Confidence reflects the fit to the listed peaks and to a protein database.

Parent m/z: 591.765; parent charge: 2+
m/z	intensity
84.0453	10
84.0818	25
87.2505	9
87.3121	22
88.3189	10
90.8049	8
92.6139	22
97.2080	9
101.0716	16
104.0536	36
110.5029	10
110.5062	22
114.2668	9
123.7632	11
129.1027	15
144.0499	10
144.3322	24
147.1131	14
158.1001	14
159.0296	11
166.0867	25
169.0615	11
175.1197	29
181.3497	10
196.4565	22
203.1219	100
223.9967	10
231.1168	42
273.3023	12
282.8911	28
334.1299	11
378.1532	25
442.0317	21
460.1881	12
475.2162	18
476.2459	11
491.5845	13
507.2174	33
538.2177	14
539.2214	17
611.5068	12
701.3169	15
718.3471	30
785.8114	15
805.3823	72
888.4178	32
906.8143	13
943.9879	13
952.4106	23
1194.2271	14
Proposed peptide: MVM(+15.99)SQGGTAER
Probability: 0.99
Mods: oxidation on M3
Molecular formula: C45H79N15O18S2
Monoisotopic mass: 1181.5169 Da
Matched intensity: 44%
Bond coverage: 5 of 10
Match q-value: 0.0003
Protein match: Spermatogenesis-associated serine-rich protein 2-like (spats2, A0A671U430)
Residues: 21-31
Protein's organism: Sparus aurata
Order not fixed by the main ion series: M1-V2, Q5-G7, T8-E10
Explained peaks:
84.0453	10	immonium E-H2O
84.0818	25	?
87.2505	9	?
87.3121	22	?
88.3189	10	?
90.8049	8	?
92.6139	22	?
97.2080	9	?
101.0716	16	immonium Q
104.0536	36	immonium M
110.5029	10	?
110.5062	22	?
114.2668	9	?
123.7632	11	?
129.1027	15	?
144.0499	10	?
144.3322	24	?
147.1131	14	?
158.1001	14	?
159.0296	11	?
166.0867	25	?
169.0615	11	?
175.1197	29	y1
181.3497	10	?
196.4565	22	?
203.1219	100	a2
223.9967	10	?
231.1168	42	b2
273.3023	12	?
282.8911	28	?
334.1299	11	?
378.1532	25	b3
442.0317	21	?
460.1881	12	?
475.2162	18	?
476.2459	11	y4
491.5845	13	?
507.2174	33	?
538.2177	14	?
539.2214	17	?
611.5068	12	?
701.3169	15	y7-NH3
718.3471	30	y7
785.8114	15	?
805.3823	72	y8
888.4178	32	y9-CH4SO
906.8143	13	?
943.9879	13	?
952.4106	23	y9
1194.2271	14	?

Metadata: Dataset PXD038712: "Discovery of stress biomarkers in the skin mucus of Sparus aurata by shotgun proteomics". The sample was taken from Sparus aurata. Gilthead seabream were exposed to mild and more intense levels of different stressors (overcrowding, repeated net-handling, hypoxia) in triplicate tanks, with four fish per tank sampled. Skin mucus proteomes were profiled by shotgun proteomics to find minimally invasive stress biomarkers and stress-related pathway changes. The sample: material: skin mucus; treatment: hypoxia. The protease used was trypsin. Acquired on Q Exactive.